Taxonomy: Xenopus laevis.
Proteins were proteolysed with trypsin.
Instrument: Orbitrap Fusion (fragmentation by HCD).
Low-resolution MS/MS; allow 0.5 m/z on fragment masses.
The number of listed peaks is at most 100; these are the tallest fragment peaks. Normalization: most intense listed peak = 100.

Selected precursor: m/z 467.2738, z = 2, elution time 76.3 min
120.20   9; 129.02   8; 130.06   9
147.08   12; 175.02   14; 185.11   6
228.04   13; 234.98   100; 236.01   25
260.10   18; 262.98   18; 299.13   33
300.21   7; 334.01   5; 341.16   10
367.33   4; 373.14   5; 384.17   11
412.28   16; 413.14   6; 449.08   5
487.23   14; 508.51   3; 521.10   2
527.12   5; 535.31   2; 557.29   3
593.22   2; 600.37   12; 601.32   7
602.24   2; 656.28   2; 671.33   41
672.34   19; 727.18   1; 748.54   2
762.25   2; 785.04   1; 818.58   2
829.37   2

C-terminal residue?
Lysine, symbol K.

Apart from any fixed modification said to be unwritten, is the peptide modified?
No modifications to list.

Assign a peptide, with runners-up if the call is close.
DFAINIIK (prob. 99%)

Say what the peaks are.
a2 at 234.98, y6 at 671.33, y6+i at 672.34, y2 at 260.10, b2 at 262.98, y4 at 487.23, y1 at 147.08, y5 at 600.37, y1-NH3 at 130.06, y1-H2O at 129.02, b3 at 334.01, y3 at 373.14, b6-H2O at 656.28